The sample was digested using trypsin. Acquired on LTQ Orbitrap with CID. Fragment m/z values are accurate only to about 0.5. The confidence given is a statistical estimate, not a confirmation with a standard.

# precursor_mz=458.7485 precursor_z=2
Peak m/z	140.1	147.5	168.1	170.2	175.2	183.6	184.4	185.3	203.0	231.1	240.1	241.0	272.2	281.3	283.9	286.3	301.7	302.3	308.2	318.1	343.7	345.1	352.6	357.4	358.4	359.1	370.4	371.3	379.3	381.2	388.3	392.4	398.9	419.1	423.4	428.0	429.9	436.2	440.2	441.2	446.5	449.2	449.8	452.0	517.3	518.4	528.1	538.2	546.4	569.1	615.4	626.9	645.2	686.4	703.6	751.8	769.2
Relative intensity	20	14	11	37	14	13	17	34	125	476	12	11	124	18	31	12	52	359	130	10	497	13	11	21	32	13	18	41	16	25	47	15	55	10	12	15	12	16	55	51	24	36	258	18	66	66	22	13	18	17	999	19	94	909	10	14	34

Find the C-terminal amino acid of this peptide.
R, arginine.

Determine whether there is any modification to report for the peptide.
Nope.

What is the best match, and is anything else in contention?
1) TEAPFVPR | 99%

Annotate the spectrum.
[(272.2, "y(2)"), (371.3, "y(3)"), (615.4, "y(5)"), (308.2, "y(5)++"), (686.4, "y(6)"), (343.7, "y(6)++"), (231.1, "b(2)"), (302.3, "b(3)"), (645.2, "b(6)"), (381.2, "b(4)-H2O"), (528.1, "b(5)-H2O"), (203.0, "a(2)"), (449.8, "parent-H2O++")]

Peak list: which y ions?
y2, y3, y5 and y6.

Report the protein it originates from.
Uncharacterized protein (OsJ_25365, B9FUJ2), residues 62 to 69; it is shared, with other genes numbering 1.

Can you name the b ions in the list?
b2, b3 and b6.